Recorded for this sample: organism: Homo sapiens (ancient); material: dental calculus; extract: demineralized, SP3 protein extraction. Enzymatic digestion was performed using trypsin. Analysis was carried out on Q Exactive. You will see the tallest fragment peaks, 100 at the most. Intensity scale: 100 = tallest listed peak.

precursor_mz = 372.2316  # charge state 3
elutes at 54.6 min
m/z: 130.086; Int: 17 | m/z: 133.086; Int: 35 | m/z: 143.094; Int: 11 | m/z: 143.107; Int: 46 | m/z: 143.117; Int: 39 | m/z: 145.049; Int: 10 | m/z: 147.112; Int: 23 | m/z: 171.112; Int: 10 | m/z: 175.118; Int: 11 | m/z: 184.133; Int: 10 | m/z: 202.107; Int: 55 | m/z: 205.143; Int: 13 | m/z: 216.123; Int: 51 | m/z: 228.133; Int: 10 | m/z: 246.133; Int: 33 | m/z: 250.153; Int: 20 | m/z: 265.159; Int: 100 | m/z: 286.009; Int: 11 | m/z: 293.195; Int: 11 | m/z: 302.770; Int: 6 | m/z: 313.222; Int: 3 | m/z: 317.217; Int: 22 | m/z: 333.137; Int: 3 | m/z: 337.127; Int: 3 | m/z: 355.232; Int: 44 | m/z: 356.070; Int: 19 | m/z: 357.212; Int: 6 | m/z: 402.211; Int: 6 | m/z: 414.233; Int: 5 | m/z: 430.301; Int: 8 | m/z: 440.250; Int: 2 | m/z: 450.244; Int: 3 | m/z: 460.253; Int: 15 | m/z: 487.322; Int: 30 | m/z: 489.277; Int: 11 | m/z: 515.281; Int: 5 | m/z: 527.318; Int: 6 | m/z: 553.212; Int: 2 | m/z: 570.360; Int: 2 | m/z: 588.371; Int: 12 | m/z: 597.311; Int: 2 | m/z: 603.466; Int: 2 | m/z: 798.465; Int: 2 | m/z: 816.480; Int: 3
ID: AVKN[Deamidated]LTGLGLK
Est. probability: 99%
Modified residues: deamidation on N4; Calculated mass: 1113.6758 Da; Precursor mass error: -2.5 ppm; Share of listed intensity explained: 26%; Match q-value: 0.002
Fragment annotation: 143.117 (a2); 487.322 (y5); 147.112 (y1); 317.217 (y3); 130.086 (y1-NH3); 588.371 (y6); 171.112 (b2); 228.133 (int. GLG); 430.301 (y4); 357.212 (int. KN[Deamidated]L); 527.318 (b5); 414.233 (b4); 816.480 (y8); 798.465 (b8); 570.360 (y6-H2O)